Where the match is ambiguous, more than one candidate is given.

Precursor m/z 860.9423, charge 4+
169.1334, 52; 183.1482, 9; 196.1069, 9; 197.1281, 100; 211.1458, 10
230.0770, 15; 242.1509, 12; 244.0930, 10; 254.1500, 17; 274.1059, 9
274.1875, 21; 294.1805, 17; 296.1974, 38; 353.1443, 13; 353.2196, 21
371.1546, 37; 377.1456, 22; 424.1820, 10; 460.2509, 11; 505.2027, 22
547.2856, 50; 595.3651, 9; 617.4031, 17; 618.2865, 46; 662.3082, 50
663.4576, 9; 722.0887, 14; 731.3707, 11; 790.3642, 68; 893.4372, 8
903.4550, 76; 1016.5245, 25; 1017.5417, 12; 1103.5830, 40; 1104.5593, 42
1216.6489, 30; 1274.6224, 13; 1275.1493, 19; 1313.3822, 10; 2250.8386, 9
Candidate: ADGSLVHISITPYPAILHEYVSSSKWEDAVR
Probability correct: 0.60
Next best: something else 0.40
Neutral mass: 3439.740 Da
Assigned peaks:
m/z 274.1875: y2
m/z 460.2509: y4
m/z 903.4550: y7
m/z 244.0930: b3

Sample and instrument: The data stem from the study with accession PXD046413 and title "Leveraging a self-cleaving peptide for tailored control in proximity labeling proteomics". The biological material was derived from Homo sapiens. Experimental condition: material: cells; extract: streptavidin pull-down of biotinylated proteins. Cleaved with trypsin. Analysis was carried out on Q Exactive HF. Peaks come from MaxQuant's processed lists, in which most multiply charged fragments are given as 1+.